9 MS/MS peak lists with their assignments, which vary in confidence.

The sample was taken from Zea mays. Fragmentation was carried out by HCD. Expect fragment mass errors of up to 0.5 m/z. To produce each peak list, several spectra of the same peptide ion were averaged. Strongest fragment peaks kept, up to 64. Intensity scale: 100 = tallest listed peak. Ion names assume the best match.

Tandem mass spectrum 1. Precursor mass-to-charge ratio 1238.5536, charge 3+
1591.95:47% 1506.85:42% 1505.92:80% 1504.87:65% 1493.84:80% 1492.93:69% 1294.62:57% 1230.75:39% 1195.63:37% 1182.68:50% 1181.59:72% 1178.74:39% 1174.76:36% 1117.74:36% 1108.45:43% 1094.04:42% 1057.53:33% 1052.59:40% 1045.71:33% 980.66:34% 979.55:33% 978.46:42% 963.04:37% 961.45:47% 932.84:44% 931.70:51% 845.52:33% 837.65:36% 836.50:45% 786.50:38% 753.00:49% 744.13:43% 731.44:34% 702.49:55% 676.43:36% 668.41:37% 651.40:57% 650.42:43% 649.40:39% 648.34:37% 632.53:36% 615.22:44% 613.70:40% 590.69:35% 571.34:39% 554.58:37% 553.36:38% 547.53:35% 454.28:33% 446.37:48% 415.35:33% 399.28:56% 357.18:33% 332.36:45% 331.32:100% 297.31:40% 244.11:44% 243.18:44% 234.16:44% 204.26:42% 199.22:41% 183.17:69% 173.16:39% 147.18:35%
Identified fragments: y1 = 147.18 | b2 = 173.16 | y2 = 234.16 | b3 = 244.11 | y3 = 331.32 | y4 = 446.37 | y5 = 547.53 | b6 = 571.34 | y6 = 648.34 | b7 = 702.49 | y17²⁺ or b9-NH3 = 961.45 | b9 = 978.46 | b9 iso1 = 979.55 | y9 = 1052.59 | b11 = 1178.74 | y10 = 1181.59 | y10 iso1 = 1182.68 | y11 = 1294.62 | y13 = 1504.87 | y14 = 1591.95
Hits:
  TAAAQQMEM(ox)EANQSGQTSLESPLLEQEM(ox)TTDPSK: 85%
  TAAAQQM(ox)EMEANQSGQTSLESPLLEQEM(ox)TTDPSK: 10%
Positional isomers that this scan does not fully resolve.
Order not fixed by the main ion series: T1-A2, A4-Q6, E8-M9, E10-A11, N12-E20, P22-L23, Q26-M28

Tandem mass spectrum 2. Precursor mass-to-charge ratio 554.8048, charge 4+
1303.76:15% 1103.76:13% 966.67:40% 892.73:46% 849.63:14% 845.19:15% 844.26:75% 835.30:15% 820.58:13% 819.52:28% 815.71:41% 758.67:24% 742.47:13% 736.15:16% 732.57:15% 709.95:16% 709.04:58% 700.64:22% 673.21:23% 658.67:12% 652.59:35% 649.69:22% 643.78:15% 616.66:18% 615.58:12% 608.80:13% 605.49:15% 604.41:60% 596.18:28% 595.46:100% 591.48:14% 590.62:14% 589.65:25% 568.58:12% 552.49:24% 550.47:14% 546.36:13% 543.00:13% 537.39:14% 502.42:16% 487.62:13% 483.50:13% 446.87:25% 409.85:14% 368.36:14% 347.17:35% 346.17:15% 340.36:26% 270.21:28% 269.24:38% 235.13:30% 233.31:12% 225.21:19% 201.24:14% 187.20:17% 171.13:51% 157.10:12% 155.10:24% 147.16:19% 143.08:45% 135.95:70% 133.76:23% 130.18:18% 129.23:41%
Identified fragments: a2 = 143.08 | y1-H2O = 157.10 | b2 = 171.13 | precursor-H2O⁴⁺ = 550.47 | y9²⁺ = 552.49 | y16³⁺ = 595.46 | y5 = 604.41 | y5 iso1 = 605.49 | y10²⁺ = 608.80 | y11²⁺ = 652.59 | y12²⁺ = 709.04 | y6 = 732.57 | y13²⁺ = 758.67 | y14²⁺ = 815.71 | y7 = 819.52 | y7 iso1 = 820.58 | y15²⁺ = 844.26 | y16²⁺ = 892.73 | y8 = 966.67 | y9 = 1103.76 | y11 = 1303.76
Hits:
  VAVYPGNVLSLHFSKPQGFR: 99%
Order not fixed by the main ion series: V1-A2, V3-Y4, P16-R20

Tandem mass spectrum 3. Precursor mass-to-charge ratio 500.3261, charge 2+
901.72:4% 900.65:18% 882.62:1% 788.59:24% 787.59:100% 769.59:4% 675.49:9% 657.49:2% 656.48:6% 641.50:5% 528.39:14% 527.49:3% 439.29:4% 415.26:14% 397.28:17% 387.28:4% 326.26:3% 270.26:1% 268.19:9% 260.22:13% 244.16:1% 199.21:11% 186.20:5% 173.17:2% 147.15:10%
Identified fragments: y1 = 147.15 | y2 = 260.22 | b3 = 326.26 | y5-H2O = 527.49 | y5-NH3 = 528.39 | y6-H2O = 656.48 | y7-H2O = 769.59 | y7 = 787.59 | y7 iso1 = 788.59 | y8-H2O = 882.62 | y8 = 900.65 | y8 iso1 = 901.72
Hits:
  VLLEATLLK: 99%
Order not fixed by the main ion series: E4-L7

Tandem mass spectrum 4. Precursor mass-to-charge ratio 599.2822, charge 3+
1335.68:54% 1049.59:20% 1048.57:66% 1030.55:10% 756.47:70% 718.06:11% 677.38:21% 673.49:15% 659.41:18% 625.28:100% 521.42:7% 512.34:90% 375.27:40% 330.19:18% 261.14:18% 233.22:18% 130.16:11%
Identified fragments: y3 = 375.27 | y4 = 512.34 | y5 or y10²⁺ = 625.28 | y11-H2O²⁺ = 659.41 | y6 = 756.47 | y8-H2O = 1030.55 | y8 = 1048.57 | y8 iso1 = 1049.59 | y11 = 1335.68
Hits:
  SIYPSAEEYMIHAER: 90%
Order not fixed by the main ion series: S1-P4, S5-E7, E8-Y9, M10-I11, A13-R15

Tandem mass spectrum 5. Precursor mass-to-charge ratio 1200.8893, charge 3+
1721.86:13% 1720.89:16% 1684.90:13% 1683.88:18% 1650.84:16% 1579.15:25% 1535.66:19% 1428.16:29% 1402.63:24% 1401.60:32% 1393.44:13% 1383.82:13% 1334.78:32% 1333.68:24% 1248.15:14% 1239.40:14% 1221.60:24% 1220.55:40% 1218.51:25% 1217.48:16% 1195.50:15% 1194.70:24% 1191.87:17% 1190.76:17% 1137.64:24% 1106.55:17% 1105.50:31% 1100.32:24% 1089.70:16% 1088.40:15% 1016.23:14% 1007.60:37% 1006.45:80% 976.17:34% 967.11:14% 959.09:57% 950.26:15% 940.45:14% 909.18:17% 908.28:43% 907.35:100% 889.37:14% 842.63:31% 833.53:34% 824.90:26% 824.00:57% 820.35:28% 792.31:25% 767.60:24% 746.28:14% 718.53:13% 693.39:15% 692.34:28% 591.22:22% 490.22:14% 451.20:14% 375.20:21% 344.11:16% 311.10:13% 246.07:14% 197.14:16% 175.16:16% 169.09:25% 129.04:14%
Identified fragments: y1 = 175.16 | y2 = 246.07 | y3 = 375.20 | y4 = 490.22 | y5 = 591.22 | y6 = 692.34 | y6 iso1 = 693.39 | b7 = 746.28 | y7 = 820.35 | b16²⁺ = 842.63 | y8-H2O = 889.37 | y8 = 907.35 | y8 iso1 = 908.28 | b18²⁺ = 940.45 | y18²⁺ = 959.09 | b19-H2O²⁺ = 967.11 | b19²⁺ = 976.17 | y9 = 1006.45 | y9 iso1 = 1007.60 | b10 = 1088.40 | y21²⁺ = 1100.32 | y10 = 1105.50 | y10 iso1 = 1106.55 | b11 = 1217.48 | y11 = 1220.55 | y11 iso1 = 1221.60 | y12 = 1333.68 | y25²⁺ = 1334.78 | y26-H2O²⁺ = 1383.82 | b13 = 1401.60 | b13 iso1 = 1402.63 | y27²⁺ = 1428.16 | y14 = 1535.66 | y30²⁺ = 1579.15 | y15 = 1650.84
Hits:
  TSQQSDVADREPSPANPVAN(deam)SDLDVVSQTTDEAR: 80%
  TSQQSDVADREPSPAN(deam)PVANSDLDVVSQTTDEAR: 15%
Positional isomers that this scan does not fully resolve.

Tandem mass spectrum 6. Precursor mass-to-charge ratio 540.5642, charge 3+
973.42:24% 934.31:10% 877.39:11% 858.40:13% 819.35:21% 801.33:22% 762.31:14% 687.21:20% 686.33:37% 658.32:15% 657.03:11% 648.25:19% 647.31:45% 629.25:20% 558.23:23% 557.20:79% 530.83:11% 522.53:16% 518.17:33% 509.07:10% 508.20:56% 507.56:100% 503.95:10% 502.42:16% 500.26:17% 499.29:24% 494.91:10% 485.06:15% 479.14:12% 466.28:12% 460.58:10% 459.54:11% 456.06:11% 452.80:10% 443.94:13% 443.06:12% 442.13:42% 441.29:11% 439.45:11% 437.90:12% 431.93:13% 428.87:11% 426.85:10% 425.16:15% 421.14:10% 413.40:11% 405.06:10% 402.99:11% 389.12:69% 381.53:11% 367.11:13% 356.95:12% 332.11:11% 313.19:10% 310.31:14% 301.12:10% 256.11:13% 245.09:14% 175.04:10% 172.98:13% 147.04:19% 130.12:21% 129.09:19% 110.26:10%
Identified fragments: a1 or y1-H2O = 129.09 | y1 = 147.04 | b2 = 256.11 | b3 = 313.19 | y4 = 332.11 | y5 = 389.12 | b4-NH3 = 425.16 | b4 = 442.13 | b4 iso1 = 443.06 | y6 = 518.17 | b5 = 557.20 | b5 iso1 = 558.23 | y7-H2O = 629.25 | y7 = 647.31 | y7 iso1 = 648.25 | a6 = 658.32 | b6 = 686.33 | b6 iso1 = 687.21 | y8 = 762.31 | b7 = 801.33 | y9 = 819.35 | b8 = 858.40 | y10 = 934.31 | b9 = 973.42
Hits:
  RVGEDEDGDEEGGGAK: 99%
Order not fixed by the main ion series: R1-V2, G13-A15

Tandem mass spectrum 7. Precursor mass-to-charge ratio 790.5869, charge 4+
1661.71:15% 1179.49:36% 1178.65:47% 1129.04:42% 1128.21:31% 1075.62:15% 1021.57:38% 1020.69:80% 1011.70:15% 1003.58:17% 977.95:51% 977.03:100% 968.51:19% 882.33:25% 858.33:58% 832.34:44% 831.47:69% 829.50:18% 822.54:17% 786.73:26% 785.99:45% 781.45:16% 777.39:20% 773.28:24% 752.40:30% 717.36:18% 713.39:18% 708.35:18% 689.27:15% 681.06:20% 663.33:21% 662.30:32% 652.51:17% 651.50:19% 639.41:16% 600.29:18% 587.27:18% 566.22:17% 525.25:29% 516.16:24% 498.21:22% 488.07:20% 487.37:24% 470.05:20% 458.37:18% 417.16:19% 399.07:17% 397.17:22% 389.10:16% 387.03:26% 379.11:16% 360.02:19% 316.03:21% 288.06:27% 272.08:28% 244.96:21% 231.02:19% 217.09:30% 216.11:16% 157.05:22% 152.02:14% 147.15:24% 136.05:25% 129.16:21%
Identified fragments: a2 or y1-H2O = 129.16 | Imm-Y = 136.05 | y1 = 147.15 | b2 = 157.05 | y2-H2O = 216.11 | y2-NH3 = 217.09 | b3 = 272.08 | y3-H2O = 379.11 | b4 = 387.03 | y6²⁺ = 389.10 | y3 = 397.17 | b5-H2O = 498.21 | b5 = 516.16 | y4 = 525.25 | b6 = 587.27 | y15³⁺ = 600.29 | y10²⁺ = 639.41 | y5 = 662.30 | b14²⁺ or y18³⁺ = 681.06 | y6 = 777.39 | y14-H2O²⁺ = 822.54 | y22³⁺ = 829.50 | y14²⁺ = 831.47 | y23³⁺ = 858.33 | y24³⁺ = 882.33 | y17²⁺ = 977.03 | y18²⁺ = 1020.69 | b22²⁺ = 1128.21 | y21²⁺ = 1178.65 | y14 = 1661.71
Hits:
  VGDDEASETSQ(deam)SPGHPSTVEENQDHQYSK: 85%
  VGDDEASETSQSPGHPSTVEENQ(deam)DHQYSK: 5%
  VGDDEASETSQSPGHPSTVEEN(deam)QDHQYSK: 5%
Positional isomers that this scan does not fully resolve.
Order not fixed by the main ion series: V1-G2, T9-Q11, P13-G14, P16-V19, E20-N22, Y27-S28

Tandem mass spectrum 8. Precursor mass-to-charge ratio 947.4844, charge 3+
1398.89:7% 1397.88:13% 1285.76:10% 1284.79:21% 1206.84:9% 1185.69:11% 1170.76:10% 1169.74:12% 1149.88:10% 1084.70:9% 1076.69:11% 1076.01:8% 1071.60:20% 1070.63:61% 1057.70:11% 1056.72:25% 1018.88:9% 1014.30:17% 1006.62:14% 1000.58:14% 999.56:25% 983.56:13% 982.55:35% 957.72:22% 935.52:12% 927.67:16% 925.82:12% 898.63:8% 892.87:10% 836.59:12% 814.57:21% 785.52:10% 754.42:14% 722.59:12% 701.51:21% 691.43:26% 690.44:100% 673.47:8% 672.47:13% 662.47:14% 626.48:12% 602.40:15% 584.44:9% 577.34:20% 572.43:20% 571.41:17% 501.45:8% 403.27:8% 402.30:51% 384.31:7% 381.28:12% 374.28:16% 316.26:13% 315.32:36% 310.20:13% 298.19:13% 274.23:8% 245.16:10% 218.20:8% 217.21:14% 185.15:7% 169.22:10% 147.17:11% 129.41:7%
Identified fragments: y1 = 147.17 | y2 = 218.20 | y3 = 315.32 | y4-H2O = 384.31 | y4 = 402.30 | y4 iso1 = 403.27 | y5 = 501.45 | y6 = 572.43 | b5 = 577.34 | b11²⁺ = 584.44 | a6 = 662.47 | b6-H2O = 672.47 | b6 = 690.44 | b6 iso1 = 691.43 | y7 = 701.51 | b13²⁺ = 722.59 | y8 = 814.57 | b15²⁺ = 836.59 | y9 = 927.67 | b17²⁺ = 957.72 | b9-NH3 = 982.55 | b9-NH3 iso1 = 983.56 | b9 = 999.56 | b9 iso1 = 1000.58 | b18²⁺ = 1014.30 | y10 = 1056.72 | y10 iso1 = 1057.70 | b10 or b19²⁺ = 1070.63 | y20²⁺ = 1076.01 | y11 = 1169.74 | y12 = 1284.79 | y12 iso1 = 1285.76 | y13 = 1397.88 | y13 iso1 = 1398.89
Hits:
  RGM(ox)SEIPPDAPFELDIELLEAVSPAK: 99%
Order not fixed by the main ion series: R1-E5, P7-D9, A10-P11, F12-E13

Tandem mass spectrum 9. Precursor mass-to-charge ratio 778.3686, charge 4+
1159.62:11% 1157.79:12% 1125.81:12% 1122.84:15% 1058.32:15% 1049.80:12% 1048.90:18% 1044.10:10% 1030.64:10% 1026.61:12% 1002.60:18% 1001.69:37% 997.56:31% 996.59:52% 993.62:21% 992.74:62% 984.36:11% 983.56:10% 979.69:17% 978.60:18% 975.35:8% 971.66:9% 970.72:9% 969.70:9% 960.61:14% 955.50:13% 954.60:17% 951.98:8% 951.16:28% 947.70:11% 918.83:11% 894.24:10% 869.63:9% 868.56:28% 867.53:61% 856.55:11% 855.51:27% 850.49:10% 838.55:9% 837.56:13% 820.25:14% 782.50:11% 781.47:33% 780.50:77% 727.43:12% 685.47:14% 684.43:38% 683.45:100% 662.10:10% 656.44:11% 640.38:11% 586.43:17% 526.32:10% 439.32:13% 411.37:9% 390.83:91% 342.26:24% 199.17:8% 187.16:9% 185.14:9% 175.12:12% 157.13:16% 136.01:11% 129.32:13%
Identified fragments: y1 = 175.12 | y5²⁺ = 342.26 | y6²⁺ = 390.83 | a4 = 411.37 | b4 = 439.32 | b5 = 526.32 | y4 = 586.43 | b6 = 640.38 | y5 = 683.45 | y5 iso1 = 684.43 | b7 = 727.43 | y6 = 780.50 | y6 iso1 = 781.47 | b15²⁺ = 820.25 | y7-NH3 = 850.49 | b8 = 855.51 | b8 iso1 = 856.55 | y7 = 867.53 | y7 iso1 = 868.56 | b17²⁺ = 951.16 | b9 = 954.60 | y8-H2O = 978.60 | a10 = 983.56 | b18-H2O²⁺ = 992.74 | y8 = 996.59 | y8 iso1 = 997.56 | b18²⁺ = 1001.69 | b19²⁺ = 1058.32 | b20²⁺ = 1122.84
Hits:
  STIHSNSQVGTIFHEM(ox)DTIESPPTYFR: 99%
Order not fixed by the main ion series: S1-H4, G10-E15, M16-D17, T24-F26